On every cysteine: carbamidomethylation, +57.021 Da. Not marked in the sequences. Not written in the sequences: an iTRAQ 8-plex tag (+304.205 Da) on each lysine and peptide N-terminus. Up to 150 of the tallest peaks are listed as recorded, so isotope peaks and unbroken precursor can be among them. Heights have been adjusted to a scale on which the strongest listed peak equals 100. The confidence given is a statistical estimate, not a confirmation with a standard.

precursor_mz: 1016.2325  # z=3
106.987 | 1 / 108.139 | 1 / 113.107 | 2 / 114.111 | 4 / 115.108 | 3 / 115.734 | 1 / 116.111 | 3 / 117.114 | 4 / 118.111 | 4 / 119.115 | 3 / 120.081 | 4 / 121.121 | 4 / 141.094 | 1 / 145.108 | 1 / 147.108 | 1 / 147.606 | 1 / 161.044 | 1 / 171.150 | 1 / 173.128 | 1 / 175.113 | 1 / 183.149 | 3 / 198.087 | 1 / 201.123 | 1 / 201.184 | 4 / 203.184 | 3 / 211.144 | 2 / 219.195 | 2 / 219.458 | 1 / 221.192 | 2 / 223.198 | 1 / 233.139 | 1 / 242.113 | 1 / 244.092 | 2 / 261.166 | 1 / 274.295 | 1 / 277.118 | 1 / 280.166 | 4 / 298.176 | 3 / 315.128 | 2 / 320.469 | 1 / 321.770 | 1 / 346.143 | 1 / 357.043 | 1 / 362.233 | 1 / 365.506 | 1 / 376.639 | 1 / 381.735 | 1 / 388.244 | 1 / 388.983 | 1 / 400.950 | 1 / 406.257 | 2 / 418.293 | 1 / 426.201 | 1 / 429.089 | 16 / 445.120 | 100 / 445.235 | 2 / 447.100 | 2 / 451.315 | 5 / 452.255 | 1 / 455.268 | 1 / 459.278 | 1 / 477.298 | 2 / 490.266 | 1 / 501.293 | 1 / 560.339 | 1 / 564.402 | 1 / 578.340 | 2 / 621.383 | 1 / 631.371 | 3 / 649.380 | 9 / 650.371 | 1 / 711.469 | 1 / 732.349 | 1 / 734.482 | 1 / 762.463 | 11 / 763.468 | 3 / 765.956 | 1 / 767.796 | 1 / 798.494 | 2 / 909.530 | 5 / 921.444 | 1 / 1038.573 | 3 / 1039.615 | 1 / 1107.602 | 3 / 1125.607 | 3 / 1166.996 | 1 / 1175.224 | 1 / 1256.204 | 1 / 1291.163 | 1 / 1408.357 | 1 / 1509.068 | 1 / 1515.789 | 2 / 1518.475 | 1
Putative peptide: TATALFESPLSATVQDALQSFLK - 99%
PTMs: only the fixed ones
Formula: C124[13C]14H224N32[15N]2O42
Calculated mass: 3045.6848 Da
Precursor mass error: -3.0 ppm
Cleavages seen: 12 of 22
Source protein: Regulator of microtubule dynamics protein 3 (Rmdn3, Q66H15)
Position in protein: 387-409
Observed mass: 3045.676 Da
Order not fixed by the main ion series: P9-Q19
Fragment assignments:
451.315  y1
564.402  y2
711.469  y3
798.494  y4
406.257  b1
477.298  b2
578.340  b3
649.380  b4
762.463  b5
909.530  b6
1038.573  b7
1125.607  b8
455.268  y5-17^2+
459.278  b2-18
560.339  b3-18
631.371  b4-18
1107.602  b8-18
621.383  a4
280.166  int(SPL-18)
298.176  int(SPL)
315.128  int(QDA)
113.107  reporter
114.111  reporter
115.108  reporter
116.111  reporter
117.114  reporter
118.111  reporter
119.115  reporter
121.121  reporter
763.468  b5 13C

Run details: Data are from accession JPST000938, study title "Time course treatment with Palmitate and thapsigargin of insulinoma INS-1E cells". The sample was prepared from Rattus rattus. Experimental condition: material: INS-1E insulinoma cells; strain: INS-1E. The digesting enzyme was trypsin. Setup: LTQ Orbitrap Velos, HCD.